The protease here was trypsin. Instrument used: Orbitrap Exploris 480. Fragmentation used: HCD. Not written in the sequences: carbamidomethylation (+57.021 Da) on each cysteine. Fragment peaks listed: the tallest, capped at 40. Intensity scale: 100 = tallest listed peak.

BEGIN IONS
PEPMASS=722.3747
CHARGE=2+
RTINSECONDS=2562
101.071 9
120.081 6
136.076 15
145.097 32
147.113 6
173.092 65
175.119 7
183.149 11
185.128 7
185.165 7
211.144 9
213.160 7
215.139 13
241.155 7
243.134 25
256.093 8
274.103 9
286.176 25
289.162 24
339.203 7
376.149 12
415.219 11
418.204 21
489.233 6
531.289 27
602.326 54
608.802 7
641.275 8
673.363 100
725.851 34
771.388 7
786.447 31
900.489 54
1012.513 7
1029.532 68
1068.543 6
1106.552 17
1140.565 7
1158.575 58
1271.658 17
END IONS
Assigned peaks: 175.119 [y1 +R] | 289.162 [y3 +GG] | 418.204 [y4 +E] | 531.289 [y5 +L] | 602.326 [y6 +A] | 673.363 [y7 +A] | 786.447 [y8 +L] | 900.489 [y9 +N] | 1029.532 [y10 +E] | 1158.575 [y11 +E] | 1271.658 [y12 +L] | 173.092 [b2 +TA] | 286.176 [b3 +L] | 415.219 [b4 +E] | 771.388 [b7 +ENL] | 1012.513 [y10-NH3] | 1140.565 [y11-H2O] | 641.275 [b6-NH3] | 145.097 [a2] | 185.128 [AL internal] | 215.139 [LE-CO internal] | 243.134 [LE internal]
Peptide: TALEENLAALEGGR [99%]
Mods: none
Elemental formula: C60H102N18O23
Calculated mass: 1442.7365 Da
Intensity explained: 78%
Bond coverage: 11 of 13
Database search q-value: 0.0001
Precursor neutral mass: 1442.735 Da
Order not shown by the fragments: T1-A2